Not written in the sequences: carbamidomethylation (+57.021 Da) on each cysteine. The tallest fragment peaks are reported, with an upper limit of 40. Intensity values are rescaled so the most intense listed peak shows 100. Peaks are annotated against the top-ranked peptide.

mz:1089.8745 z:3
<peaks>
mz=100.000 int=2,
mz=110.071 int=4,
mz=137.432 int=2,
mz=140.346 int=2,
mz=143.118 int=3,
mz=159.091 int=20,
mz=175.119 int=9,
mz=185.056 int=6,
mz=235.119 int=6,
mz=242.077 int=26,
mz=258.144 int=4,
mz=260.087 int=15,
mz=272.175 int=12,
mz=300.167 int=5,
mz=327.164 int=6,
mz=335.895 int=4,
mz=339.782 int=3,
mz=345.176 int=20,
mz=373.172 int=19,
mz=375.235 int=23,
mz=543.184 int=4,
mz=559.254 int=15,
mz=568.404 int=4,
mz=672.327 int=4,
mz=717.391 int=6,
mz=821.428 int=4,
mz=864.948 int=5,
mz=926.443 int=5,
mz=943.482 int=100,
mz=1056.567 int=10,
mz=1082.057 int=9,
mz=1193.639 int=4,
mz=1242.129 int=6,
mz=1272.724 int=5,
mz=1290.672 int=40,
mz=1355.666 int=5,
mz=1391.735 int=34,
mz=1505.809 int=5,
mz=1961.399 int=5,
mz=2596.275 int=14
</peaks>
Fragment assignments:
y1 175.119
y3 375.235
y6 717.391
y8 943.482
y9 1056.567
y10 1193.639
y11 1290.672
y12 1391.735
y14++ 821.428
y15++ 864.948
y19++ 1082.057
y23 2596.275
b3 260.087
b4 373.172
b5 559.254
b6 672.327
y8-NH3 926.443
b2-H2O 185.056
b3-H2O 242.077
a4 345.176
int. PH 235.119
int. SGI 258.144
imm H 110.071
imm W 159.091
Matches:
  DSGIWINGFDYTGISHITPHIPEINDSIR (99%)
Mods: none
Elemental formula: C147H219N39O46
Theoretical neutral mass: 3266.5996 Da
Explained intensity: 85%
Cleavages seen: 15 of 28
Precursor neutral mass: 3266.602 Da
Order not fixed by the main ion series: D1-G3, N7-D10, Y11-I14, H16-I17, P22-E23, I24-D26, S27-I28

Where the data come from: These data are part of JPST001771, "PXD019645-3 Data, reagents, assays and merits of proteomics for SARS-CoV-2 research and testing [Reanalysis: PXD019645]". enzyme=trypsin. Spectra were acquired on Orbitrap Fusion Lumos.